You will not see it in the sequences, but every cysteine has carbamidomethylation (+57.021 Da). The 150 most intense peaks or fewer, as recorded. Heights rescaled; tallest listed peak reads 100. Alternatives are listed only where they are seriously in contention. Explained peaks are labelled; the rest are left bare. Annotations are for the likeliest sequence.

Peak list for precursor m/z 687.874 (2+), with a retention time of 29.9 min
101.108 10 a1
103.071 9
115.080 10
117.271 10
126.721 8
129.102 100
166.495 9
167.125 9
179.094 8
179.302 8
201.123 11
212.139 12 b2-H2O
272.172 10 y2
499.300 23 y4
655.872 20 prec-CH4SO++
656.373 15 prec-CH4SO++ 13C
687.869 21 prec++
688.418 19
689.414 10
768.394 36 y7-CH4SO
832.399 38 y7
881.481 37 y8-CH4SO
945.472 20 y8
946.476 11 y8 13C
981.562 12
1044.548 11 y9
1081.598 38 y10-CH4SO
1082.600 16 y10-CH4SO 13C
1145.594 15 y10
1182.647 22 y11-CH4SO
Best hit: KTTVLAM(ox)DQVPR 99%
Share of listed intensity explained: 62% | Cleavages seen: 6 of 11 | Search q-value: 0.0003 | Neutral mass: 1373.733 Da

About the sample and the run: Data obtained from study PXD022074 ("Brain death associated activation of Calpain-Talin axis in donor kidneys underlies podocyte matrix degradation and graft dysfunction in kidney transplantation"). The biological material was derived from Homo sapiens. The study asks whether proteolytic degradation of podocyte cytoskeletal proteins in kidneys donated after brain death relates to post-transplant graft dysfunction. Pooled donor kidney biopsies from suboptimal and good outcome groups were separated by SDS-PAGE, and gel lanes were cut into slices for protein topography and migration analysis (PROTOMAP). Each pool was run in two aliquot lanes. The protein sample was treated with trypsin for digestion. Analysis was carried out on Q Exactive HF.